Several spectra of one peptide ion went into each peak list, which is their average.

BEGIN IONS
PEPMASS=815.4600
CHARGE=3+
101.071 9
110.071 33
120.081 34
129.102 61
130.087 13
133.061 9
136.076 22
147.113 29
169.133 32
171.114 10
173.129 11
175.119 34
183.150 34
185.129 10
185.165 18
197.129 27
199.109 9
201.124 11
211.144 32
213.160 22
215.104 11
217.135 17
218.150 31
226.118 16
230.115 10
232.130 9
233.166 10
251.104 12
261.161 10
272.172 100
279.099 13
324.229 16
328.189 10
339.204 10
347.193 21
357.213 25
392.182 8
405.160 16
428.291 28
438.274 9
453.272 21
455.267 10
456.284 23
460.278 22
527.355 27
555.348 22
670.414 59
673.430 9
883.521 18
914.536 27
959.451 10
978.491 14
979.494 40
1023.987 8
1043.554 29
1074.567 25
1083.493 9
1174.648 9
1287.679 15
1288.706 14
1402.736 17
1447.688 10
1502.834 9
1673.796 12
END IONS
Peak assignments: 147.113 [y1]; 218.150 [y2]; 347.193 [y3]; 460.278 [y4]; 670.414 [y6]; 914.536 [y8]; 1074.567 [y9]; 1402.736 [y12]; 129.102 [y1-H2O]; 130.087 [y1-NH3]; 201.124 [y2-NH3]; 555.348 [y5-H2O]; 324.229 [PLI internal]; 328.189 [LDV internal]; 357.213 [KLD internal]; 405.160 [C(cam)PF internal]; 453.272 [PLIE internal]; 455.267 [PFPL internal]; 456.284 [KLDV internal]; 101.071 [imm(Q)]; 120.081 [imm(F)]
Hits: {"M(ox)VIKKLDVVTQVC(cam)PFPLIEAK": "90%"}
Modified residues: oxidation on M1 and carbamidomethylation on C13
Formula: C112H190N26O30S2
Calculated mass: 2443.3583 Da
Intensity explained: 39%
Bonds covered: 8 of 20
Source protein: Putative sulfur carrier protein TsuB (tsuB, P33014)
Protein's organism: Escherichia coli

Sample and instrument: Material from Escherichia coli was analysed. Fragmentation mode: HCD.